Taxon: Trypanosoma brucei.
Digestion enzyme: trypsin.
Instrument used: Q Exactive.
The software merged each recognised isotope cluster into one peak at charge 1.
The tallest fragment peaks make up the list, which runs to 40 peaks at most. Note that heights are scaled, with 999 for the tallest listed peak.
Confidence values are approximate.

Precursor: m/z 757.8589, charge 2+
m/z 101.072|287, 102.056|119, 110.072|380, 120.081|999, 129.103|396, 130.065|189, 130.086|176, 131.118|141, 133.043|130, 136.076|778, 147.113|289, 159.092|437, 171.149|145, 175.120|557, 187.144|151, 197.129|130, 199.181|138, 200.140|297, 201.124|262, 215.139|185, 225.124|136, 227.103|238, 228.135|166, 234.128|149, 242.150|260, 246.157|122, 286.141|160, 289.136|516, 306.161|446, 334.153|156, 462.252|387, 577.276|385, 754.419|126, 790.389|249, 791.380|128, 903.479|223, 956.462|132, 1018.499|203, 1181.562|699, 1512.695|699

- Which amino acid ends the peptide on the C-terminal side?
  Arginine (R)

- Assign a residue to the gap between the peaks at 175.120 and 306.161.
  Difference 131.041, in line with methionine (M) (residue mass 131.040).

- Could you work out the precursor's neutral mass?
  By the relation M = (m/z − 1.00728) × 2, M is 1513.703 Da.

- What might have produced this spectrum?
  WFYDLNVN(+0.98)GVMR (99%)

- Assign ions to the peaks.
  y1	175.120
y2	306.161
y4	462.252
y5	577.276
y7	790.389
y8	903.479
y9	1018.499
y10	1181.562
b2	334.153
y2-NH3	289.136
int. LN-CO	200.140
int. LN	228.135
Imm-F	120.081
Imm-Y	136.076
Imm-W	159.092